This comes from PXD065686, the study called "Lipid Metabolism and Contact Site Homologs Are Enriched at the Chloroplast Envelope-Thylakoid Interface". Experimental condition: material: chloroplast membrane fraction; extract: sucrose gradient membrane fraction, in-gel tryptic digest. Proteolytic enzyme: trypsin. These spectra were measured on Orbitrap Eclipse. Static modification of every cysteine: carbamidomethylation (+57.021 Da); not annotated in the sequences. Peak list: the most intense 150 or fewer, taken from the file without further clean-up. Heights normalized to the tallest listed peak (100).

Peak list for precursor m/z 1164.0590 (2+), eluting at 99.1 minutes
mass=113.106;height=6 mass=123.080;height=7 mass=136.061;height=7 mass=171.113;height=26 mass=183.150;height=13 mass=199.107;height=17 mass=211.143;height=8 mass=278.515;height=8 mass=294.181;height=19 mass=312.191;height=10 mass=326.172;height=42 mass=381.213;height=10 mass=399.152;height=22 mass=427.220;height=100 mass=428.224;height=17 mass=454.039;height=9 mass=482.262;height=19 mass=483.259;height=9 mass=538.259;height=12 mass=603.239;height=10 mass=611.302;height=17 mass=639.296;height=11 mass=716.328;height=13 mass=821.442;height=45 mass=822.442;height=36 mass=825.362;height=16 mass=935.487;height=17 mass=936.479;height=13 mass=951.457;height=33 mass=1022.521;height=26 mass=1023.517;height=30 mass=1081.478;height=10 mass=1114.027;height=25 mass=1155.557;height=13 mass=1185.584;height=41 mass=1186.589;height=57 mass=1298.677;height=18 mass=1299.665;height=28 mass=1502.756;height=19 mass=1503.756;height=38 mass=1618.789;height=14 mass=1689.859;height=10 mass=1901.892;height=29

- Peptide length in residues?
  21 residues in total.

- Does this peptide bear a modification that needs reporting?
  No.

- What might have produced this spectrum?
    TPLDPDADGFIYSNPIETSFK - firm

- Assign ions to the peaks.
  171.113 -> a2, 183.150 -> internal PL-CO, 199.107 -> b2, 211.143 -> internal PL, 294.181 -> y2, 312.191 -> b3, 326.172 -> internal PLD, 381.213 -> y3, 399.152 -> internal DPDA, 427.220 -> b4, 428.224 -> b4 isotope, 482.262 -> y4, 603.239 -> internal PDADGF, 611.302 -> y5, 639.296 -> b6, 821.442 -> y7, 822.442 -> y7 isotope, 825.362 -> b8, 935.487 -> y8, 1022.521 -> y9, 1023.517 -> y9 isotope, 1155.557 -> precursor-NH3++, 1185.584 -> y10, 1186.589 -> y10 isotope, 1298.677 -> y11, 1502.756 -> y13

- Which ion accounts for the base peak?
  m/z 427.220 represents b4, namely the first 4 residues (TPLD), charge 1+.

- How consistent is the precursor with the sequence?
  The calculated m/z comes out at 1164.0575, for an error of +1.3 ppm.